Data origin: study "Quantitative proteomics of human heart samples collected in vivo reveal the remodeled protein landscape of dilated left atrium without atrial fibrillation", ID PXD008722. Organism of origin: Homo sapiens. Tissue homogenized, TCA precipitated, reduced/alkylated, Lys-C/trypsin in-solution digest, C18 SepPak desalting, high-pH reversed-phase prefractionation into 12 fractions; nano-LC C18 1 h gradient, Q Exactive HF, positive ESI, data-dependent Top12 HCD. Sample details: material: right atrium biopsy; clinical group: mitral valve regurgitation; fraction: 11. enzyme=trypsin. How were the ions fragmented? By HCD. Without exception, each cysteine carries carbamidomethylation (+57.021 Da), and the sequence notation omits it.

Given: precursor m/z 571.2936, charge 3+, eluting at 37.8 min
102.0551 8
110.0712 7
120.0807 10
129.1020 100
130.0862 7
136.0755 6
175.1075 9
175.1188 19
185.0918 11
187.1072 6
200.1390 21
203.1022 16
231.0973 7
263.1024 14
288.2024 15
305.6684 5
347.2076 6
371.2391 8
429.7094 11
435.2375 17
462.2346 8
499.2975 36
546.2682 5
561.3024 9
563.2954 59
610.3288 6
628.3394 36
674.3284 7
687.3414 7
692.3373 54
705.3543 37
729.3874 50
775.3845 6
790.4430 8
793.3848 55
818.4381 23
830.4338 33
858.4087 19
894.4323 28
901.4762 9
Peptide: AKFDVSGLTTEQM[Oxidation]LR
Confidence: 0.99
Calculated mass: 1710.8611 Da; Share of listed intensity explained: 79%; Cleavages seen: 12 of 14; Neutral mass: 1710.859 Da; Order taken from the database: A1-K2, S6-G7
Matched peaks: y1 (175.1188) | y2 (288.2024) | y3 (435.2375) | y4 (563.2954) | y5 (692.3373) | y6 (793.3848) | y7 (894.4323) | b2 (200.1390) | b3 (347.2076) | b4 (462.2346) | b5 (561.3024) | b7 (705.3543) | b8 (818.4381) | y3-CH4SO (371.2391) | y4-CH4SO (499.2975) | y4-NH3 (546.2682) | y5-CH4SO (628.3394) | y5-H2O (674.3284) | y6-CH4SO (729.3874) | y7-CH4SO (830.4338) | b7-H2O (687.3414) | b9-H2O (901.4762) | a8 (790.4430) | internal TT-CO (175.1075) | internal TT-H2O (185.0918) | internal VS (187.1072) | internal TT (203.1022) | internal TE (231.0973) | internal FD (263.1024) | immonium E (102.0551) | immonium F (120.0807)